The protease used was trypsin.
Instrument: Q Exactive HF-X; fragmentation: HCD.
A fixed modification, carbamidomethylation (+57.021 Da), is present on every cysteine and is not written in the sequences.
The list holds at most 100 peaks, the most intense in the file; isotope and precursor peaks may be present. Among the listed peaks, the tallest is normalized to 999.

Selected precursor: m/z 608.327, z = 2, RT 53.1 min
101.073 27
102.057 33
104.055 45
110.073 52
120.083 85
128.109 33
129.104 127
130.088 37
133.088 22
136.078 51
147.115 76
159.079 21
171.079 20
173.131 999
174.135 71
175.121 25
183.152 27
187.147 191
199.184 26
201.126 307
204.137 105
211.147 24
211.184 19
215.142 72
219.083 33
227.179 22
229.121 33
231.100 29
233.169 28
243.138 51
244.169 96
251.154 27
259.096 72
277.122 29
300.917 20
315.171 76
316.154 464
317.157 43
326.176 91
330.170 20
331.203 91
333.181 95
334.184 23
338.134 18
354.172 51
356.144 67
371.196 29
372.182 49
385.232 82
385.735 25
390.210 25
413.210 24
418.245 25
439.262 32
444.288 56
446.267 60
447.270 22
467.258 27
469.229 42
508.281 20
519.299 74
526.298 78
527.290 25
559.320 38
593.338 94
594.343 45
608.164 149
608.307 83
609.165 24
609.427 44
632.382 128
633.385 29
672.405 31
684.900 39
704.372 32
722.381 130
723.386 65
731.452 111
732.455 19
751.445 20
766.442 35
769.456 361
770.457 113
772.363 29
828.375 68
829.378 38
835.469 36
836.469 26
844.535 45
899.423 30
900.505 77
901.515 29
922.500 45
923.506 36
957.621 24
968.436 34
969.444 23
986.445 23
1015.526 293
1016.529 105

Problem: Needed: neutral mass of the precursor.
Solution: By the relation M = (m/z − 1.00728) × 2, M is 1214.639 Da.

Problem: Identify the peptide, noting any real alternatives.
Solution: SIDMPLDLSPK (confidence 0.99)

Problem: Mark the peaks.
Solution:
147.12: y1
244.17: y2
331.20: y3
444.29: y4
559.32: y5
672.41: y6
769.46: y7
385.23: y7²⁺
900.51: y8
1015.53: y9
201.13: b2
316.15: b3
772.36: b7
129.10: y1-H2O
130.09: y1-NH3
751.45: y7-H2O
173.13: a2
183.15: PL-CO internal
211.15: PL internal
229.12: ID internal
326.18: PLD internal
413.21: DLSP internal
439.26: PLDL internal
526.30: PLDLS internal
104.06: immonium M
174.14: a2 iso1
317.16: b3 iso1
385.74: y7²⁺ iso1
770.46: y7 iso1
901.52: y8 iso1
1016.53: y9 iso1
Looks chimeric with: MSHISTGGGASLEFIEGK (3+, m/z 607.64): y2 204.14, b2 219.08, y3 333.18, b3 356.14, y4 446.27, b4 469.23, y5 593.34, y6 722.38, b9 828.38, y7 835.47, y8 922.50, b11 986.45